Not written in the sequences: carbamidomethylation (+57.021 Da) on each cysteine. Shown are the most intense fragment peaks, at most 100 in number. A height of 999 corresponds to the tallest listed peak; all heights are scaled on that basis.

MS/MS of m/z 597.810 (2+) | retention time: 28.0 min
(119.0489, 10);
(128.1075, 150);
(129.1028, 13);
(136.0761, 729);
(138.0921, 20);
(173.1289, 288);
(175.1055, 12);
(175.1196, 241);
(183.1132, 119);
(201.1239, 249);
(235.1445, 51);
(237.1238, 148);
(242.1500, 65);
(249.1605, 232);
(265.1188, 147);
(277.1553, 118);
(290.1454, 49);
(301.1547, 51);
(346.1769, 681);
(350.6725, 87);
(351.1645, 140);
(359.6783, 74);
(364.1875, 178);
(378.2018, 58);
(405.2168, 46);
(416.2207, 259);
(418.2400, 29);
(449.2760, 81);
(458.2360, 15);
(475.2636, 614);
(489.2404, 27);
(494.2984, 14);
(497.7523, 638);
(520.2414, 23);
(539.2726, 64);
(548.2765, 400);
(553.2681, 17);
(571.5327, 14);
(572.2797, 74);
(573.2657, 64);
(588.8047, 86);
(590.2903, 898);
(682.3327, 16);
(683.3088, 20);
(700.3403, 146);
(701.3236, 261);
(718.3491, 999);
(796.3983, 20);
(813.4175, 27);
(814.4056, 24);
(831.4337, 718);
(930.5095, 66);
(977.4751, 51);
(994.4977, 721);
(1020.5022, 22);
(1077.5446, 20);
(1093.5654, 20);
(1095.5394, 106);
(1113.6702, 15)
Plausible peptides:
1. VTYLQN[Deamidated]GKDR (confidence 99%)
Elemental formula: C51H83N15O18; Theoretical neutral mass: 1193.6041 Da; Cleavages seen: 9 of 9; Protein match: Low affinity immunoglobulin gamma Fc region receptor III-B (FCGR3B, O75015); Taxon: Homo sapiens; Order not shown by the fragments: none
Fragment ions: imm(Y) 136.0761, a(2) 173.1289, y(1) 175.1196, b(2)-H2O 183.1132, b(2) 201.1239, TY-CO internal 237.1238, LQ internal 242.1500, YL-CO internal 249.1605, TY internal 265.1188, YL internal 277.1553, y(2) 290.1454, b(3)-H2O 346.1769, y(6)-H2O++ 350.6725, y(6)-NH3++ 351.1645, y(6)++ 359.6783, b(3) 364.1875, TYL internal 378.2018, YLQ internal 405.2168, y(7)++ 416.2207, y(3) 418.2400, y(4)-NH3 458.2360, y(4) 475.2636, y(8)-NH3++ 489.2404, y(8)++ 497.7523, YLQN[Deamidated] internal 520.2414, y(9)-H2O++ 539.2726, y(9)++ 548.2765, y(5)-H2O 572.2797, y(5)-NH3 573.2657, precursor-H2O++ 588.8047, y(5) 590.2903, y(6)-H2O 700.3403, y(6)-NH3 701.3236, y(6) 718.3491, y(7)-H2O 813.4175, y(7)-NH3 814.4056, y(7) 831.4337, y(8)-NH3 977.4751, y(8) 994.4977, b(9) 1020.5022, y(9)-H2O 1077.5446, y(9) 1095.5394

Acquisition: The sample comes from Homo sapiens. Protein cleavage by trypsin. Method used for fragmentation: HCD.